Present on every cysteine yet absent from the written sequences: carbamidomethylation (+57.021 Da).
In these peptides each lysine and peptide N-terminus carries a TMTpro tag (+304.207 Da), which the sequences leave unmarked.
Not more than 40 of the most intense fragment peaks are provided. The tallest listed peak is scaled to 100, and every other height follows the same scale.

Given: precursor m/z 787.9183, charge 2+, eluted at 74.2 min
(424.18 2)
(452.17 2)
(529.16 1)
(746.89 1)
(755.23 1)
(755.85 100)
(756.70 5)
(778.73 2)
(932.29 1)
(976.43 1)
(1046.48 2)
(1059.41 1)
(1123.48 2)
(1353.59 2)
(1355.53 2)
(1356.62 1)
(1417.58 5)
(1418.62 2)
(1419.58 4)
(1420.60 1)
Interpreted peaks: {"452.17": "b1", "1046.48": "b6", "424.18": "a1", "778.73": "p-H2O++"}
Peptide matches:
1. FM[Oxidation]SFVNPLSGR 90%
PTMs: oxidation on M2; Theoretical neutral mass: 1573.8247 Da; Backbone bonds with an ion: 2 of 10; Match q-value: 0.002; Source protein: Myozenin-2 (MYOZ2, Q9NPC6); Observed mass: 1573.822 Da; Order taken from the database: M2-N6, P7-R11

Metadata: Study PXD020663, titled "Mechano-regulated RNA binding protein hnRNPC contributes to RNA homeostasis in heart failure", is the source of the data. The sample was obtained from Homo sapiens. Proteolysis: trypsin. The fragmentation method was CID, and the measurements were made on Orbitrap Fusion Lumos. Low-resolution MS/MS; allow 0.5 m/z on fragment masses.